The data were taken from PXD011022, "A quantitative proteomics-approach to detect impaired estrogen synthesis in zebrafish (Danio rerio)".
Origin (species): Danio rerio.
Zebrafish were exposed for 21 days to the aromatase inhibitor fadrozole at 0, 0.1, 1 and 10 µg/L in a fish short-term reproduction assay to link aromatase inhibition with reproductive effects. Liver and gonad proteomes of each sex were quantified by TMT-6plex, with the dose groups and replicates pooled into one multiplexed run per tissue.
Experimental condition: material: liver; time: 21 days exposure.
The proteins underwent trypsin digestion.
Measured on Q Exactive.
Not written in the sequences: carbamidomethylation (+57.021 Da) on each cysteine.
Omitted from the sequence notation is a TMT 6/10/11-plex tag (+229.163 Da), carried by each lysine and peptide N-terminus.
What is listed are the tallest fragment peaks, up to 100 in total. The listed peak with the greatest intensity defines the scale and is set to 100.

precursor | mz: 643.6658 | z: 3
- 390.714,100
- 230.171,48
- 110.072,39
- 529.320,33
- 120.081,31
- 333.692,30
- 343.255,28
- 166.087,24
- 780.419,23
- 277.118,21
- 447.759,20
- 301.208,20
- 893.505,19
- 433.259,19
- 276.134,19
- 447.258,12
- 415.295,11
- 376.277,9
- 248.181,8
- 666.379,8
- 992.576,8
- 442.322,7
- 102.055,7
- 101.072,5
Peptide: LGEHNIVINEGTEQF
Confidence in the match: very strong
Molecular formula: C82[13C]4H134N21[15N]O28
Mass error: -4.5 ppm
Share of listed intensity explained: 83%
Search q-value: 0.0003
Observed mass: 1927.976 Da
Cleavage: one end was not made by the enzyme
Fragment ions: 101.072 is immonium Q | 102.055 is immonium E | 110.072 is immonium H | 120.081 is immonium F | 166.087 is y1 | 230.171 is tag ion | 276.134 is y2-H2O | 277.118 is y2-NH3 | 333.692 is b4++ | 343.255 is b1 | 390.714 is b5++ | 447.258 is b6++ | 529.320 is b3 | 666.379 is b4 | 780.419 is b5 | 893.505 is b6 | 992.576 is b7